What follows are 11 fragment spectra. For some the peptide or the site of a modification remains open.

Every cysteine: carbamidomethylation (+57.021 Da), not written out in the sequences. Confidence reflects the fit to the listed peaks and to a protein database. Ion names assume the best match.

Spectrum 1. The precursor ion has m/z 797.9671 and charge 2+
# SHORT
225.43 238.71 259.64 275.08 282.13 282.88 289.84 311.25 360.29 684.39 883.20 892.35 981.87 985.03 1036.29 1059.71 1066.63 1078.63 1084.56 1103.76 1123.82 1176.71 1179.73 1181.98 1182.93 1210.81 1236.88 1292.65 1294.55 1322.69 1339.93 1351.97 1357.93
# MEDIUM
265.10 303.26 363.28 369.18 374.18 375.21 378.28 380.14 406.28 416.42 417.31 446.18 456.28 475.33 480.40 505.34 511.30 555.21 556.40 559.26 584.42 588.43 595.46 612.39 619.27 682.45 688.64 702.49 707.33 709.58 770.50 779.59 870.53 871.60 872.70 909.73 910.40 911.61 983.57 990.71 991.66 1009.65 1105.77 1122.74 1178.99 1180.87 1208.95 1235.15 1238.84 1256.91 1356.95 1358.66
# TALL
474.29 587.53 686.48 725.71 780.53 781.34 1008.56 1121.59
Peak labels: 303.26 (y3); 360.29 (y4); 369.18 (a4); 417.31 (y5); 456.28 (y6-H2O); 474.29 (y6); 475.33 (y6 isotope); 511.30 (b5); 584.42 (a6); 587.53 (y7); 588.43 (y7 isotope); 595.46 (b6-NH3); 612.39 (b6); 686.48 (y8); 707.33 (b7-H2O); 725.71 (b7); 779.59 (b8-NH3); 870.53 (y10); 909.73 (b9); 983.57 (y11); 990.71 (b10-H2O); 991.66 (b10-NH3); 1008.56 (b10); 1009.65 (b10 isotope); 1066.63 (y12-H2O); 1084.56 (y12); 1103.76 (b11-H2O); 1121.59 (b11); 1122.74 (b11 isotope); 1178.99 (b12); 1238.84 (y14-NH3); 1292.65 (b14); 1356.95 (y15); 1357.93 (y15 isotope)
Likeliest peptide: (+26.02)-VLTGNTIALVLGGGGAR
Match probability: 90%
Share of listed intensity explained: 54%
Order taken from the database: V1-L2, T3-N5, A8-L9, G15-R17

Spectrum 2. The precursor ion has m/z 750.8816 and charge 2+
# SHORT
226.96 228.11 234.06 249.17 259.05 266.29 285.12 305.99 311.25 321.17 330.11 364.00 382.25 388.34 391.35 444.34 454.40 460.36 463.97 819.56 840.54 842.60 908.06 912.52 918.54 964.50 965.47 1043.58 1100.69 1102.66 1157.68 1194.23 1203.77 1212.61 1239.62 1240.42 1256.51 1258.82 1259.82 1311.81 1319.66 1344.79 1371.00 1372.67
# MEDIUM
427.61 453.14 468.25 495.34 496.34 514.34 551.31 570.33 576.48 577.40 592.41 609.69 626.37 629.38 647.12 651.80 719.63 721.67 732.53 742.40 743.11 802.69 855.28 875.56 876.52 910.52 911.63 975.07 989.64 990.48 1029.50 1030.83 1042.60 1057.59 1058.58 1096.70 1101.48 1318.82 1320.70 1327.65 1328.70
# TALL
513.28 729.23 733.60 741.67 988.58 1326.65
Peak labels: nothing assigned
Likeliest peptide: no confident match

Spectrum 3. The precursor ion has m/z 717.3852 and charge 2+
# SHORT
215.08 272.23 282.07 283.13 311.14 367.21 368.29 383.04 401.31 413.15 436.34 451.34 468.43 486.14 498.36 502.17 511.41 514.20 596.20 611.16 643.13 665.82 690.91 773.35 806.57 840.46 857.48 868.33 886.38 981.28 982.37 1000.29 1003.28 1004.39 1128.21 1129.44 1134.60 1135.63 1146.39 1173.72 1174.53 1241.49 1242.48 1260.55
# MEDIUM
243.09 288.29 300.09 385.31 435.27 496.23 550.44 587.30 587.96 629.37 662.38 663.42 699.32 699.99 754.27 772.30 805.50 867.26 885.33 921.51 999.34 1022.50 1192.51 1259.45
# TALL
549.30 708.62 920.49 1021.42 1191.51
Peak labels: 215.08 (a2); 243.09 (b2); 282.07 (b3-H2O); 288.29 (y2); 300.09 (b3); 385.31 (a4); 413.15 (b4); 435.27 (y3); 436.34 (y3 isotope); 496.23 (b5-H2O); 511.41 (y8^2+); 514.20 (b5); 549.30 (y4); 550.44 (y4 isotope); 587.30 (y10-H2O^2+); 629.37 (b6); 662.38 (y5); 663.42 (y5 isotope); 708.62 (precursor-H2O^2+); 754.27 (b7-H2O); 772.30 (b7); 773.35 (b7 isotope); 805.50 (y6); 806.57 (y6 isotope); 857.48 (a8); 867.26 (b8-H2O); 868.33 (b8-H2O isotope); 885.33 (b8); 886.38 (b8 isotope); 920.49 (y7); 921.51 (y7 isotope); 982.37 (b9-NH3); 999.34 (b9); 1000.29 (b9 isotope); 1021.42 (y8); 1022.50 (y8 isotope); 1134.60 (y9); 1135.63 (y9 isotope); 1146.39 (b10); 1173.72 (y10-H2O); 1191.51 (y10); 1192.51 (y10 isotope)
Likeliest peptide: LEGLTDE(+14.02)INFLR
Match probability: 90%
Share of listed intensity explained: 85%
Order taken from the database: L1-E2, L11-R12

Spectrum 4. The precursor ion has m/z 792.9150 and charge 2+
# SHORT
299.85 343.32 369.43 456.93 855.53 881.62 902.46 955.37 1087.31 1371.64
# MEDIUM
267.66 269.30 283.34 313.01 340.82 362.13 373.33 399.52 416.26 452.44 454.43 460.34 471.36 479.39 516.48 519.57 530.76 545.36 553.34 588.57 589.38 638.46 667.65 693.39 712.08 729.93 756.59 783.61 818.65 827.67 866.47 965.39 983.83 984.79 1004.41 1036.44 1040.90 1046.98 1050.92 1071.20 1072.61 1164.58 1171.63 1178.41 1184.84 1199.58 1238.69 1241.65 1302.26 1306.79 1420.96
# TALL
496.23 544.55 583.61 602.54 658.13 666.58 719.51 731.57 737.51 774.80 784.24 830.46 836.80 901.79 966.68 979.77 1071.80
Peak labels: 269.30 (b4-H2O); 343.32 (y3-H2O); 373.33 (a6); 553.34 (b8-H2O); 602.54 (y6); 666.58 (b9-H2O); 667.65 (b9-H2O isotope); 731.57 (y7); 737.51 (b10-H2O); 784.24 (precursor-H2O^2+); 830.46 (y8); 901.79 (y9); 983.83 (b12); 984.79 (b12 isotope); 1040.90 (b13); 1071.80 (y11); 1072.61 (y11 isotope); 1184.84 (y12); 1241.65 (y13); 1420.96 (b17-H2O)
Likeliest peptide: GAGTGGLGLAVEGPSE(+14.02)AK
Match probability: 35%
Could also be: something unlisted (65%)

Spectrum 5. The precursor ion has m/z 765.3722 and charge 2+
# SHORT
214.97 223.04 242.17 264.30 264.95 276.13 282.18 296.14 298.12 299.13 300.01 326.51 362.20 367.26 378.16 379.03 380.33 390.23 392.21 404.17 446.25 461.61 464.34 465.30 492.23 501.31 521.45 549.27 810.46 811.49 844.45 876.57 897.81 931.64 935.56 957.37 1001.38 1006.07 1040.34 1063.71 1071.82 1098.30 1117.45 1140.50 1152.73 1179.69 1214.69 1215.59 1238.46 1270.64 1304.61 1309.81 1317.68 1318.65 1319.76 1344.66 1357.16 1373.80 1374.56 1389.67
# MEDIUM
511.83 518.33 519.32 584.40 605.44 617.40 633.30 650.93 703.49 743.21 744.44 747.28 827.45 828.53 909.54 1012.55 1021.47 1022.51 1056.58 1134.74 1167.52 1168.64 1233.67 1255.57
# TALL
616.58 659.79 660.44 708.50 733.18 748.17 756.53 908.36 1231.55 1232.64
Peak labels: 276.13 (y2); 282.18 (b3-NH3); 299.13 (b3); 378.16 (b4-H2O); 390.23 (y3); 492.23 (b5-NH3); 501.31 (y4-NH3); 518.33 (y4); 519.32 (y4 isotope); 605.44 (b6-NH3); 616.58 (y10^2+); 633.30 (y5); 650.93 (y11-H2O^2+); 659.79 (y11^2+); 708.50 (y12^2+); 756.53 (precursor-H2O^2+); 908.36 (y7); 909.54 (y7 isotope); 1012.55 (b9); 1021.47 (y8); 1022.51 (y8 isotope); 1140.50 (b10); 1214.69 (y10-NH3); 1231.55 (y10); 1232.64 (y10 isotope); 1318.65 (y11); 1319.76 (y11 isotope)
Likeliest peptide: NPSPLLM(+15.99)QN(+0.98)QNTR
Match probability: 95%
Share of listed intensity explained: 55%
Order taken from the database: P4-L5, M7-Q8, T12-R13

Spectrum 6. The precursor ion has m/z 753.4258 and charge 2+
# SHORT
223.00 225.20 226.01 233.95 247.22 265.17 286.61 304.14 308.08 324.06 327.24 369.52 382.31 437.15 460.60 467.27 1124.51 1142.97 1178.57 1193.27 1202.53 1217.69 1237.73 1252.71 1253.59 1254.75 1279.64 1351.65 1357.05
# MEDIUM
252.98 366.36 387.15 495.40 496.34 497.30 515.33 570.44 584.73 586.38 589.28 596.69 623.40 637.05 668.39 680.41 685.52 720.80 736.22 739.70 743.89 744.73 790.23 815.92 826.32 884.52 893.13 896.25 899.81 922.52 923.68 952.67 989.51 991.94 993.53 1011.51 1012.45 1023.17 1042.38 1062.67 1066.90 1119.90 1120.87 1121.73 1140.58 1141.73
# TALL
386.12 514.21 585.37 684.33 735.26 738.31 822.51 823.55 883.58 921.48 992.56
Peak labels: 225.20 (a2); 366.36 (b3); 386.12 (y3); 387.15 (y3 isotope); 467.27 (a4); 495.40 (b4); 514.21 (y4); 515.33 (y4 isotope); 585.37 (y5); 586.38 (y5 isotope); 623.40 (b5); 680.41 (b6); 684.33 (y6); 685.52 (y6 isotope); 822.51 (b8); 823.55 (b8 isotope); 826.32 (y8); 883.58 (y9); 884.52 (y9 isotope); 921.48 (b9); 922.52 (b9 isotope); 992.56 (b10); 993.53 (b10 isotope); 1011.51 (y10); 1012.45 (y10 isotope); 1140.58 (y11); 1141.73 (y11 isotope); 1217.69 (b12); 1253.59 (y12); 1254.75 (y12 isotope)
Likeliest peptide: (+26.02)-LLLEQGAAVAQPNR
Match probability: 90%
Share of listed intensity explained: 67%
Order taken from the database: L1-L2, N13-R14

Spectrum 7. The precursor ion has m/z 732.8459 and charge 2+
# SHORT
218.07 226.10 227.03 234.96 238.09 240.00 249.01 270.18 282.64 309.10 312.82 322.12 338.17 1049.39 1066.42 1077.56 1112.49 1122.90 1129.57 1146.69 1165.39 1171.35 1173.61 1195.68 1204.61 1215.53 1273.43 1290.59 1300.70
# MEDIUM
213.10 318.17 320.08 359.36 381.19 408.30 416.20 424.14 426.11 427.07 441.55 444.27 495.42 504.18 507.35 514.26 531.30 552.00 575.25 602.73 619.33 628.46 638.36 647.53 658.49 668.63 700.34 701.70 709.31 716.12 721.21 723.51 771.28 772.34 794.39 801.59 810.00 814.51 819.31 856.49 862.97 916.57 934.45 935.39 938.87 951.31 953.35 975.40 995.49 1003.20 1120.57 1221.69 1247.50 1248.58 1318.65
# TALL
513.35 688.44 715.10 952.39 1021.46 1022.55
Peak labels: 218.07 (y2); 226.10 (b3-H2O); 416.20 (y4 or a5); 426.11 (b5-H2O); 444.27 (b5); 513.35 (y5); 514.26 (y5 isotope); 531.30 (b6); 628.46 (y6); 771.28 (y7); 819.31 (b8-H2O); 916.57 (y8-H2O); 934.45 (y8); 935.39 (y8 isotope); 952.39 (b9); 953.35 (b9 isotope); 1021.46 (y9); 1022.55 (y9 isotope); 1049.39 (b10); 1120.57 (y10); 1204.61 (y11-NH3); 1221.69 (y11); 1247.50 (b12); 1248.58 (b12 isotope); 1290.59 (a13); 1300.70 (b13-H2O); 1318.65 (b13)
Likeliest peptide: GDATVSYE(+14.02)DPPTAK
Match probability: 90%
Share of listed intensity explained: 45%
Order taken from the database: G1-A3, P11-T12

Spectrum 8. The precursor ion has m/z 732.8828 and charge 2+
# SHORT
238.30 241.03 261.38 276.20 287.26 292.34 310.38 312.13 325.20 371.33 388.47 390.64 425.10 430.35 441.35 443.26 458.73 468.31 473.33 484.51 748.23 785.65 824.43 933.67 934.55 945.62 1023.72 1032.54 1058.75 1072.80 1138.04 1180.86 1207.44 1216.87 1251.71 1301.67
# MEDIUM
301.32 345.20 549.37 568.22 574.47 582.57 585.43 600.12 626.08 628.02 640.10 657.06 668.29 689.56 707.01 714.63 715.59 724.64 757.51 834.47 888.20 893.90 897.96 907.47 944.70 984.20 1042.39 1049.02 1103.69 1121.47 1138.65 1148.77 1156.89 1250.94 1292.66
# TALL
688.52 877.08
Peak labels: nothing assigned
Likeliest peptide: unassigned

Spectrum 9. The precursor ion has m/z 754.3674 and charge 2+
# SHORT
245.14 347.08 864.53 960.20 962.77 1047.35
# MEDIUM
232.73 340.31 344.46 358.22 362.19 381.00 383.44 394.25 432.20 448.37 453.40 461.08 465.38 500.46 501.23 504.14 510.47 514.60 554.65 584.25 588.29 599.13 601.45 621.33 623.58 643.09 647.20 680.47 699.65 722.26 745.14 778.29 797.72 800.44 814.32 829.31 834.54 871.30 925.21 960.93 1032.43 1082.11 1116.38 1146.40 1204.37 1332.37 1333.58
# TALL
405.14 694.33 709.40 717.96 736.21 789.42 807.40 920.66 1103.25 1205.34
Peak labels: 405.14 (y3); 461.08 (y7^2+); 504.14 (y4); 588.29 (b5); 647.20 (y10^2+); 694.33 (y5); 745.14 (precursor-H2O^2+); 807.40 (y6); 814.32 (b7); 920.66 (y7); 1032.43 (y8-NH3); 1103.25 (b9); 1204.37 (b10)
Likeliest peptide: DVEDEILW(+3.99)VTER
Match probability: 90%
Share of listed intensity explained: 35%
Order taken from the database: D1-V2, E3-E5, E11-R12

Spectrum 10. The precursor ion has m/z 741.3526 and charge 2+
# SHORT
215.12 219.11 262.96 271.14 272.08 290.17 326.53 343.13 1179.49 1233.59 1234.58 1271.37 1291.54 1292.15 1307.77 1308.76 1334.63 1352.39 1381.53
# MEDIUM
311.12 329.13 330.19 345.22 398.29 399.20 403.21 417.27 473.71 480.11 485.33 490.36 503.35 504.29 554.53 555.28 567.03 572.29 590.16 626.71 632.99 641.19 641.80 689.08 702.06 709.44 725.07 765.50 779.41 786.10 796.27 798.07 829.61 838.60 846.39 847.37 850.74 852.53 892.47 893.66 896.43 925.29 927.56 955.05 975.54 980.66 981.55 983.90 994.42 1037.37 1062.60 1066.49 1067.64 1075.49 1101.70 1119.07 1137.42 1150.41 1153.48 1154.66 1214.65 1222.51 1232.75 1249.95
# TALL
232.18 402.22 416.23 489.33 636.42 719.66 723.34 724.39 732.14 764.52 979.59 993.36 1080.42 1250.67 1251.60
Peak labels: 215.12 (y2-NH3); 232.18 (y2); 311.12 (b3-H2O); 329.13 (b3); 345.22 (y3); 398.29 (b4-H2O); 399.20 (b4-NH3); 402.22 (y4); 403.21 (y4 isotope); 416.23 (b4); 417.27 (b4 isotope); 485.33 (b5-H2O); 489.33 (y5); 490.36 (y5 isotope); 503.35 (b5); 504.29 (b5 isotope); 572.29 (b6-H2O); 590.16 (b6); 636.42 (y6); 732.14 (precursor-H2O^2+); 764.52 (y7); 765.50 (y7 isotope); 846.39 (b8); 847.37 (b8 isotope); 892.47 (y8); 893.66 (y8 isotope); 975.54 (b9-H2O); 979.59 (y9); 980.66 (y9 isotope); 993.36 (b9); 994.42 (b9 isotope); 1062.60 (b10-H2O); 1066.49 (y10); 1067.64 (y10 isotope); 1080.42 (b10); 1137.42 (b11); 1153.48 (y11); 1154.66 (y11 isotope); 1250.67 (b12); 1251.60 (b12 isotope); 1307.77 (b13); 1308.76 (b13 isotope)
Likeliest peptide: (+26.02)-SSQSSSQQFSGIGR
Match probability: 90%
Share of listed intensity explained: 60%
Order taken from the database: S1-Q3

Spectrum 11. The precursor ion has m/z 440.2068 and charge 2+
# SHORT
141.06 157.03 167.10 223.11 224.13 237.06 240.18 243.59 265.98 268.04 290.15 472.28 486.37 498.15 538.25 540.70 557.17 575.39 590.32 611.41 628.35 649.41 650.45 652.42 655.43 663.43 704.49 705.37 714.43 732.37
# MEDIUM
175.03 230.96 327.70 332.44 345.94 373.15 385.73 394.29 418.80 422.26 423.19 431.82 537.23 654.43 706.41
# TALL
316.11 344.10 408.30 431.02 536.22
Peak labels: 175.03 (y1); 230.96 (b2); 290.15 (y2); 316.11 (a3); 344.10 (b3); 431.02 (precursor-H2O^2+); 536.22 (y4); 537.23 (y4 isotope); 590.32 (b5); 649.41 (y5); 650.45 (y5 isotope); 705.37 (b6); 706.41 (y6)
Likeliest peptide: (+42.01)-MGLVM(+15.99)DR
Match probability: 90%
Share of listed intensity explained: 48%
Order taken from the database: V4-M5

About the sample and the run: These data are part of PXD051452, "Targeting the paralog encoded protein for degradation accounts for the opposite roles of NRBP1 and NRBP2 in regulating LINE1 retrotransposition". The sample originates from Homo sapiens. Digest: trypsin. Fragment tolerance: 0.5 m/z.